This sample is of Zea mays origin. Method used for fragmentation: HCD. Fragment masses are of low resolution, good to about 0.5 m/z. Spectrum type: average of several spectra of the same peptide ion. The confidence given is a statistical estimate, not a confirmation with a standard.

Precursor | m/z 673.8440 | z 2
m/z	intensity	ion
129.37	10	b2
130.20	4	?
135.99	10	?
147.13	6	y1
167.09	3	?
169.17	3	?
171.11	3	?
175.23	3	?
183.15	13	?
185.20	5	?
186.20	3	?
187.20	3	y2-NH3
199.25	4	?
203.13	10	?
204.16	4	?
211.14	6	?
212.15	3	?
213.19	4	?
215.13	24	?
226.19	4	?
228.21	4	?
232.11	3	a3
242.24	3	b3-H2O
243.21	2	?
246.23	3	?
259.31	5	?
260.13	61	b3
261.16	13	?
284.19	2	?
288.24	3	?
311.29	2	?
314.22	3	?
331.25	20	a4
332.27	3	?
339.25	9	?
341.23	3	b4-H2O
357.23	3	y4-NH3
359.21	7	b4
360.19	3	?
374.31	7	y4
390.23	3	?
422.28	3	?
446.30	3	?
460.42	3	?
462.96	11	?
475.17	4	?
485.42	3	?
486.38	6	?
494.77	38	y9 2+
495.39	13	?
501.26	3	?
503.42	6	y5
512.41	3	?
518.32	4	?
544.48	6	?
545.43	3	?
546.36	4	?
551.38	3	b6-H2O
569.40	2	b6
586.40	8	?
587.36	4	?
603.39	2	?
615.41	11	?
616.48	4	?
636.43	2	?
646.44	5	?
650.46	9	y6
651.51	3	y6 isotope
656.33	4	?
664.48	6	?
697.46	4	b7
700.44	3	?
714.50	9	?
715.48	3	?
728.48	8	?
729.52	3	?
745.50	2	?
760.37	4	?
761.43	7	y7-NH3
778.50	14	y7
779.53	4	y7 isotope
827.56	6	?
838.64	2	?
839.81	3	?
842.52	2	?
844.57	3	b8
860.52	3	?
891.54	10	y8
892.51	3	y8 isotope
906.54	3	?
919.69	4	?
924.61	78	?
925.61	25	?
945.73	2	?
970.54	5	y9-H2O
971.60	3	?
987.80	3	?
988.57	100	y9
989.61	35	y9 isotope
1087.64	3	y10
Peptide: AGMVPLQM(ox)ELGGK
Confidence: 99%
Modified residues: oxidation on M8
Monoisotopic mass: 1345.6734 Da
Explained intensity: 46%
Cleavages seen: 9 of 12
Order not fixed by the main ion series: A1-G2, L10-G12